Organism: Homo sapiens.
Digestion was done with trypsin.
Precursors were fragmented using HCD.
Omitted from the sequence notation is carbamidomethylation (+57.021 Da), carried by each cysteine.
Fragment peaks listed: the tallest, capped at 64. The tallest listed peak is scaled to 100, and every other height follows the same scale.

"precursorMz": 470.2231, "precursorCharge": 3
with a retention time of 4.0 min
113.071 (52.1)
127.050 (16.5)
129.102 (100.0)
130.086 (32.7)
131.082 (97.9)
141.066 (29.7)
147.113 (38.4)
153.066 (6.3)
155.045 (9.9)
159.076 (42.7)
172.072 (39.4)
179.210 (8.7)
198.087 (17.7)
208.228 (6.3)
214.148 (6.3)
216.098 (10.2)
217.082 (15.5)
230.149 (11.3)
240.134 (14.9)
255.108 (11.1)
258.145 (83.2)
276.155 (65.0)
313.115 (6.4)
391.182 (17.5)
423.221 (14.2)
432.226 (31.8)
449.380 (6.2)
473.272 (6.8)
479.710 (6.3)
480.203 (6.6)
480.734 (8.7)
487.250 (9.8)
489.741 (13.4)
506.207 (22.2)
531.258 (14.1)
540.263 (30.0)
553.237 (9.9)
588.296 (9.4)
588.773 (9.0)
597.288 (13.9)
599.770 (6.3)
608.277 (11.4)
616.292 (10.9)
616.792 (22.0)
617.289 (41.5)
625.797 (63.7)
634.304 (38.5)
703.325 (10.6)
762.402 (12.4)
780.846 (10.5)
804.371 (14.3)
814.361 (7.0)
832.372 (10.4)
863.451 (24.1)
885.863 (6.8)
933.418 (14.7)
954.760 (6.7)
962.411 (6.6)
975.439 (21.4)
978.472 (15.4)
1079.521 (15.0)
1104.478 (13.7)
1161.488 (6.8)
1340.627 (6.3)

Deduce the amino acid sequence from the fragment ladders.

Neutral precursor mass: 1407.647 Da, from m/z 470.2231 at charge 3+.

y series read C-terminus first; origin at water plus a proton (19.018):
y1 147.113: +128.095 = K
y2 276.155: +129.042 = E
y3 391.182: +115.027 = D
y4 506.207: +115.025 = D
y5 634.304: +128.097 = K
y6 762.402: +128.098 = K
y7 863.451: +101.049 = T
y8 978.472: +115.021 = D
y9 1079.521: +101.049 = T
Step from the final y ion to the whole peptide (MH+): 329.13 = residues not identified by this step

b ladder (N-terminus first), start = proton (1.007):
b2 159.076: +158.069 = possibly A + S, or G + T
b3 216.098: +57.022 = G

Given the precursor mass, the b ion at 216.098 and the y ion at 1079.521 break bonds that are 114.04 apart: N

Reading, N- to C-terminus: [158.069 Da]GNTDTKKDDEK (unresolved stretches are given as masses).

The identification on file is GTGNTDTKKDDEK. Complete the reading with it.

The gap of 158.069 is GT, calculated 158.069.
Calculated mass 1407.648 Da; observed 1407.647 Da.

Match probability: 99%
Assigned peaks:
129.102 y1-H2O
130.086 y1-NH3
131.082 a2
141.066 b2-H2O
147.113 y1
159.076 b2
172.072 int GN
198.087 b3-H2O
216.098 b3
217.082 int TD
230.149 int TK
258.145 y2-H2O
276.155 y2
313.115 b4-NH3
391.182 y3
423.221 y7-H2O^2
432.226 y7^2
473.272 int DTKK
480.734 y8-H2O^2
487.250 int KKDD
489.741 y8^2
506.207 y4
531.258 y9-H2O^2
540.263 y9^2
588.773 y10-NH3^2
597.288 y10^2
616.292 y5-H2O
616.792 y11-H2O^2
625.797 y11^2
634.304 y5
762.402 y6
863.451 y7
978.472 y8
1079.521 y9